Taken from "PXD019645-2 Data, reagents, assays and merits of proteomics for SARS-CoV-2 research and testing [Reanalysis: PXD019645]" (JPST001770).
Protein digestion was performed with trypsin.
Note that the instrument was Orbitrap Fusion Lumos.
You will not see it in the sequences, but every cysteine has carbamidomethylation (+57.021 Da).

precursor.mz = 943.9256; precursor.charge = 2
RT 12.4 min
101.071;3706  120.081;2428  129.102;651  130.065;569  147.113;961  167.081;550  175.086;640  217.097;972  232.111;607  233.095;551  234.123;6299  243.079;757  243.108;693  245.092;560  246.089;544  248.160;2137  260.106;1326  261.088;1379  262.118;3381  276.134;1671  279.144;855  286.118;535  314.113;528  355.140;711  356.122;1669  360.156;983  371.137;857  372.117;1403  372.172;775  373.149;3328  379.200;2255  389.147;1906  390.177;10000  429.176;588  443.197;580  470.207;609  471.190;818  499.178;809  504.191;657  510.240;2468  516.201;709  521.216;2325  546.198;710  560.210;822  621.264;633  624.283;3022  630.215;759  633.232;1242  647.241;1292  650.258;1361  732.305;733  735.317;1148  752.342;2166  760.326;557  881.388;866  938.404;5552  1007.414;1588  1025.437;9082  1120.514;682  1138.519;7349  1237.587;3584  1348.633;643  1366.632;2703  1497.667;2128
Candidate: NFQMEVLSGEQNMMTK
Chance of being right: 99%
PTMs: none
Theoretical neutral mass: 1885.8372 Da
Error: -0.3 ppm
Share of listed intensity explained: 82%
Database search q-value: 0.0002
Observed mass: 1885.837 Da
Order not shown by the fragments: N1-F2
Assigned peaks:
y1	147.11
y2	248.16
y3	379.20
y4	510.24
y5	624.28
y6	752.34
y7	881.39
y8	938.40
y9	1025.44
y10	1138.52
y11	1237.59
y12	1366.63
y13	1497.67
b2	262.12
b3	390.18
b4	521.22
b5	650.26
y1-H2O	129.10
y6-NH3	735.32
y10-H2O	1120.51
b2-NH3	245.09
b3-NH3	373.15
b4-NH3	504.19
b5-NH3	633.23
b6-NH3	732.31
a2	234.12
int QM-CO	232.11
int MT	233.10
int ME-H2O	243.08
int QN	243.11
int NM	246.09
int QM	260.11
int ME	261.09
int FQ	276.13
int MEV	360.16
int QME-H2O	371.14
int QME	389.15
immonium Q	101.07
immonium F	120.08